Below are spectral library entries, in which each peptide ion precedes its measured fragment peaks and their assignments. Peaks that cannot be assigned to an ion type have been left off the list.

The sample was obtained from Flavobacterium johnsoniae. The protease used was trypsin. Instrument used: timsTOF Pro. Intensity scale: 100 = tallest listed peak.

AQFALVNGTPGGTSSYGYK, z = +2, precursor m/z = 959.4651
    Mz=1917.942, rel_int=100, label=prec
    Mz=1016.464, rel_int=87, label=y10
    Mz=1288.585, rel_int=53, label=y13
    Mz=630.360, rel_int=49, label=b6
    Mz=902.473, rel_int=39, label=b9
    Mz=950.467, rel_int=36, label=prec-18^2
    Mz=1388.663, rel_int=29, label=b15
    Mz=347.171, rel_int=26, label=b3
    Mz=1174.542, rel_int=25, label=y12
    Mz=744.406, rel_int=19, label=b7
    Mz=884.451, rel_int=15, label=b9-18
    Mz=531.292, rel_int=10, label=b5
    Mz=418.205, rel_int=8, label=b4
    Mz=859.925, rel_int=7, label=y17^2
    Mz=431.265, rel_int=7, label=int FALV
    Mz=1369.618, rel_int=6, label=y14-18
    Mz=923.968, rel_int=6, label=y18^2
    Mz=801.421, rel_int=5, label=b8
    Mz=390.212, rel_int=5, label=a4
    Mz=367.199, rel_int=5, label=y3
Probability: 99%

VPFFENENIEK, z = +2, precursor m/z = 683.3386
    Mz=1266.601, rel_int=100, label=y10
    Mz=1022.477, rel_int=17, label=y8
    Mz=746.371, rel_int=15, label=y6
    Mz=392.197, rel_int=12, label=int PFF
    Mz=1169.546, rel_int=11, label=y9
    Mz=875.410, rel_int=10, label=y7
    Mz=276.158, rel_int=10, label=y2
    Mz=674.815, rel_int=5, label=prec-17^2
    Mz=521.238, rel_int=5, label=int PFFE
    Mz=503.279, rel_int=5, label=y4
    Mz=391.161, rel_int=4, label=int FEN
    Mz=585.277, rel_int=4, label=y9^2
    Mz=217.135, rel_int=4, label=int PF-28
    Mz=863.398, rel_int=4, label=b7
    Mz=674.338, rel_int=4, label=prec-18^2
    Mz=625.282, rel_int=3, label=y10-17^2
    Mz=729.341, rel_int=3, label=y6-17
    Mz=624.795, rel_int=3, label=y10-18^2
    Mz=245.128, rel_int=3, label=int PF
    Mz=491.269, rel_int=3, label=b4
Probability: 99%

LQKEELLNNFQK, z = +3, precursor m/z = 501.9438
    Mz=650.324, rel_int=100, label=y5
    Mz=763.410, rel_int=61, label=y6
    Mz=686.860, rel_int=58, label=y11-18^2
    Mz=422.242, rel_int=54, label=y3
    Mz=1390.741, rel_int=39, label=y11
    Mz=633.297, rel_int=28, label=y5-17
    Mz=741.413, rel_int=27, label=b6
    Mz=611.306, rel_int=20, label=b5-17
    Mz=500.268, rel_int=16, label=int KEEL
    Mz=610.322, rel_int=14, label=b5-18
    Mz=746.388, rel_int=11, label=y6-17
    Mz=372.175, rel_int=10, label=int EEL
    Mz=1005.523, rel_int=10, label=y8
    Mz=628.331, rel_int=8, label=b5
    Mz=224.142, rel_int=8, label=b2-18
    Mz=615.328, rel_int=7, label=b10^2
    Mz=723.396, rel_int=7, label=b6-18
    Mz=229.093, rel_int=7, label=int NN
    Mz=371.209, rel_int=7, label=b6^2
Probability: 99%

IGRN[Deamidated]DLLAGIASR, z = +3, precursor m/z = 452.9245
    Mz=670.351, rel_int=100, label=b6
    Mz=574.332, rel_int=83, label=y6
    Mz=755.442, rel_int=58, label=a7
    Mz=503.297, rel_int=37, label=y5
    Mz=642.361, rel_int=36, label=a6
    Mz=557.264, rel_int=31, label=b5
    Mz=783.439, rel_int=24, label=b7
    Mz=911.500, rel_int=14, label=b9
    Mz=242.149, rel_int=10, label=int LAG
    Mz=333.187, rel_int=8, label=y3
    Mz=316.158, rel_int=7, label=y3-17
    Mz=883.497, rel_int=6, label=a9
Probability: 95%

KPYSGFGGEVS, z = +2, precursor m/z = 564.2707
    Mz=923.428, rel_int=100, label=b9
    Mz=794.390, rel_int=81, label=b8
    Mz=462.217, rel_int=57, label=b9^2
    Mz=533.269, rel_int=16, label=b5
    Mz=895.432, rel_int=15, label=a9
    Mz=902.377, rel_int=12, label=y9
    Mz=680.330, rel_int=11, label=b6
    Mz=776.368, rel_int=8, label=b8-18
    Mz=906.396, rel_int=7, label=b9-17
    Mz=1022.479, rel_int=3, label=b10
Probability: 98%